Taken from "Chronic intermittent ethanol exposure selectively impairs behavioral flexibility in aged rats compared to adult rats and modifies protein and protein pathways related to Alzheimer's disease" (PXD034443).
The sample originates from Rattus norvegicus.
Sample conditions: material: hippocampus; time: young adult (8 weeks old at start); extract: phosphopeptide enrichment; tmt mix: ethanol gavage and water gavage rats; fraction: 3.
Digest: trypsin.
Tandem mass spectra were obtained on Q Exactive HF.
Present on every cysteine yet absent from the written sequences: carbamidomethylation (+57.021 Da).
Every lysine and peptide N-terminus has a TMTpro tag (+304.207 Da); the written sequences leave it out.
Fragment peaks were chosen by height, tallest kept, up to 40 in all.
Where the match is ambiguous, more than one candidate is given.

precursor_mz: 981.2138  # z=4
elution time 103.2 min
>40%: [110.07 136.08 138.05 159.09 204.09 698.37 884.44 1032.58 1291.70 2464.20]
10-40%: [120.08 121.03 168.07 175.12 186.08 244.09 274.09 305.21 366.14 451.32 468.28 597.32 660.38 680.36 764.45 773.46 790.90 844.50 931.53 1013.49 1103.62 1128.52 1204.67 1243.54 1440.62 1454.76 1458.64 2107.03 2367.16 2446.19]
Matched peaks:
Imm-H 110.07
Imm-Y 136.08
Imm-W 159.09
y1 175.12
DQ internal 244.09
tag ion 305.21
b1 468.28
b2 597.32
y5 660.38
b3-H2O 680.36
b3 698.37
y6 773.46
y7 844.50
b4 884.44
y8 931.53
b5 1013.49
y9 1032.58
y10 1103.62
b6 1128.52
y11 1204.67
b7 1243.54
y12 1291.70
b9-H2O 1440.62
y13 1454.76
b9 1458.64
y18 2107.03
y20 2367.16
y21-H2O 2446.19
y21 2464.20
Leading candidate: YETWEDDQSPPYHYNTHYSTATSALSWLVR
Assignment confidence: 99%
Monoisotopic mass: 3920.8243 Da; Matched intensity: 70%; Backbone bonds with an ion: 20 of 29; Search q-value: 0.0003; Protein match: Neurobeachin (Nbea, A0A8I6AP41); Location: 2351-2380; Species: Rattus norvegicus; Observed mass: 3920.826 Da; Residues whose order the peaks leave open: Q8-S9, P11-Y12, H13-H17, S26-V29